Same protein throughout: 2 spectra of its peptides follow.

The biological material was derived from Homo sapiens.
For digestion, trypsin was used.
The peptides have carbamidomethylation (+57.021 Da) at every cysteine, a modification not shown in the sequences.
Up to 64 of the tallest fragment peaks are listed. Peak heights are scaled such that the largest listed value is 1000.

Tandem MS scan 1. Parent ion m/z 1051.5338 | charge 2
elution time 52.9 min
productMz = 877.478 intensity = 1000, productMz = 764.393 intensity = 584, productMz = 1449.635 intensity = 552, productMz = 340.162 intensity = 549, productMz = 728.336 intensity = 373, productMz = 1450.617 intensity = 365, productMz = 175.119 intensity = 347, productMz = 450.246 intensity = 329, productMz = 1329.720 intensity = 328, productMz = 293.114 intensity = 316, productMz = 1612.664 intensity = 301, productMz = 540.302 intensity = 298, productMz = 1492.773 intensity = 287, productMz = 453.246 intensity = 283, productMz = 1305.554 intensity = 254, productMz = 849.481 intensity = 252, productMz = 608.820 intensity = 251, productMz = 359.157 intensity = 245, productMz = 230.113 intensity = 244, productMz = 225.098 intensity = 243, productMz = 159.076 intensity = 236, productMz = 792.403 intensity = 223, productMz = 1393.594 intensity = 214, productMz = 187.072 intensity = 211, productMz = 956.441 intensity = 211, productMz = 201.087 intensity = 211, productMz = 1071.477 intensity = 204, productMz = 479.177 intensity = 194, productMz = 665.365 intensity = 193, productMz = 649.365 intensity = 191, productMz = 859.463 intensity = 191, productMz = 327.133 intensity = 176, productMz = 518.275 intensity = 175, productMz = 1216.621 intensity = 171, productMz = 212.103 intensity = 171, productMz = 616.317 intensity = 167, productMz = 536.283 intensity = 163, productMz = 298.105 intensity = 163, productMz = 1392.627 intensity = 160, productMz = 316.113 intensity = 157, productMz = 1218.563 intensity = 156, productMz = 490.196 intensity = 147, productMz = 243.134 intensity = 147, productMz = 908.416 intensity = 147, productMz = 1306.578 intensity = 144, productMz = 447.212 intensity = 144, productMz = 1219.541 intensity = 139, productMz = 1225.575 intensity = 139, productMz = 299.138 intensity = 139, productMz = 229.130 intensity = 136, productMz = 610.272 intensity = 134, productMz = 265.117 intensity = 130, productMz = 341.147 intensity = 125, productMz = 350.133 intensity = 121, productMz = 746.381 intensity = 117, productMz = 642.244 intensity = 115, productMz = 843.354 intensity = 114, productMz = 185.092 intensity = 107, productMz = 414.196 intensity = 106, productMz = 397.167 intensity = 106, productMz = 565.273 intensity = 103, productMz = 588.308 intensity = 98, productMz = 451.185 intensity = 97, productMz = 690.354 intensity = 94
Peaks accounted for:
225.098	b2
243.134	y2-H2O
298.105	int EGE-H2O
316.113	int EGE
340.162	int PNQ
350.133	int YEG
447.212	y4
453.246	int IPNQ
479.177	int YEGE
518.275	b5-H2O
536.283	b5
540.302	int PTILD
608.820	b11^2
610.272	y5
649.365	b6
665.365	b12^2
746.381	b7-H2O
764.393	b7
849.481	a8
859.463	b8-H2O
877.478	b8
1216.621	b11
1225.575	y10
1329.720	b12
1492.773	b13
Best hit: SHPTILDIPNQLYYEGEL
How sure: fairly confident, 90%
Lower-ranked matches: none in contention

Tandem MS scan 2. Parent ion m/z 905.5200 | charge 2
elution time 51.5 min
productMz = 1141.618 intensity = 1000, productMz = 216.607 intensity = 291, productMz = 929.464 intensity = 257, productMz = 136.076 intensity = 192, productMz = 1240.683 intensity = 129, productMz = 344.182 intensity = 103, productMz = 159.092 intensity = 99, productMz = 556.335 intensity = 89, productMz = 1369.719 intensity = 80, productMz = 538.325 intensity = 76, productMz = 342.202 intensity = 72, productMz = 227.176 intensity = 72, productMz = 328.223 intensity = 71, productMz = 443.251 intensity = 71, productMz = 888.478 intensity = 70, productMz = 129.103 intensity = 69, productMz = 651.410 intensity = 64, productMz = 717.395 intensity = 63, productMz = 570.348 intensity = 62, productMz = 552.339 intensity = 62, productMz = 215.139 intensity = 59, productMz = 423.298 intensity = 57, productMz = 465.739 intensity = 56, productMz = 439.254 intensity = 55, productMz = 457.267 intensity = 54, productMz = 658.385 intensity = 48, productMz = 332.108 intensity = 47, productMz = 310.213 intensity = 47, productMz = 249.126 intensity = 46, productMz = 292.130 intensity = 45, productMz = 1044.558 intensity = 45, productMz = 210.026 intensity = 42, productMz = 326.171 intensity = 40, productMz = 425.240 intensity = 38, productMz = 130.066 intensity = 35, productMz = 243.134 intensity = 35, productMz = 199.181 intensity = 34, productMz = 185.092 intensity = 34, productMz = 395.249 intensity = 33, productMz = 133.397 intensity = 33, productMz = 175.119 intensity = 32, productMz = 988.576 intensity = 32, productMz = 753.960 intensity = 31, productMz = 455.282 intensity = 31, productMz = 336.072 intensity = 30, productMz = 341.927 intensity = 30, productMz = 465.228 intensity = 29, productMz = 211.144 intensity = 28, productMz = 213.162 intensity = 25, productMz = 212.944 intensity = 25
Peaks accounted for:
185.092	int PS
199.181	a2
215.139	int LT
227.176	b2
243.134	int LE
310.213	b3-H2O
326.171	int EVP
328.223	b3
342.202	int LEV
344.182	int TLE
423.298	b4-H2O
439.254	int LEVP
443.251	int TLEV
457.267	int LTLE
552.339	b5-H2O
570.348	b5
651.410	b6-H2O
658.385	y6
888.478	y8
1044.558	y10
1141.618	y11
1240.683	y12
1369.719	y13
Best hit: LLTLEVPGVTESRPSVL
How sure: confident, 99%
Lower-ranked matches: none in contention

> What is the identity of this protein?
Helicase MOV-10 (MOV10, Q9HCE1).

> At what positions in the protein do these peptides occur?
LLTLEVPGVTESRPSVL (376-392), SHPTILDIPNQLYYEGEL (734-751).

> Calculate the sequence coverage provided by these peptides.
35 of 1003 residues, which is 3%.